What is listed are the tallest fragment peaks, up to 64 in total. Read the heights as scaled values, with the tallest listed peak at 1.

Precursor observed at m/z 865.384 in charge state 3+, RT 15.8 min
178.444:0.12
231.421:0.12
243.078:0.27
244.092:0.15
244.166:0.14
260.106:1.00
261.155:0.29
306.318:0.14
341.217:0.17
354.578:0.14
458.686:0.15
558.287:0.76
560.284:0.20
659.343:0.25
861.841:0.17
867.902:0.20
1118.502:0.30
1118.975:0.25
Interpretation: MQVDQEEPHAEEQQQQTPAENK [probable, 90%]
Modifications: none
Elemental formula: C105H164N32O43S
Calculated mass: 2593.1351 Da
Explained intensity: 55%
Protein match: Heat shock 70 kDa protein 4 (HSPA4, Q2TFN9)
Protein's organism: Canis lupus
Neutral mass: 2593.130 Da
Assignments: 260.11 b2; 558.29 y5; 261.16 y2; 243.08 b2-17; 867.90 y15^2+; 244.09 internal DQ

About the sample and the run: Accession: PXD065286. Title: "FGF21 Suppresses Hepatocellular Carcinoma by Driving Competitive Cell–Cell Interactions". The biological material was derived from Canis lupus familiaris. Sample conditions: strain: MDCK; material: cells; genotype: FLAG-tagged ASK1 stable expression with tetracycline-inducible Scrib shRNA; extract: biotin switch, anti-FLAG immunoprecipitation of ASK1, trypsin digest. The peptides result from digestion with trypsin. Instrument = Q Exactive.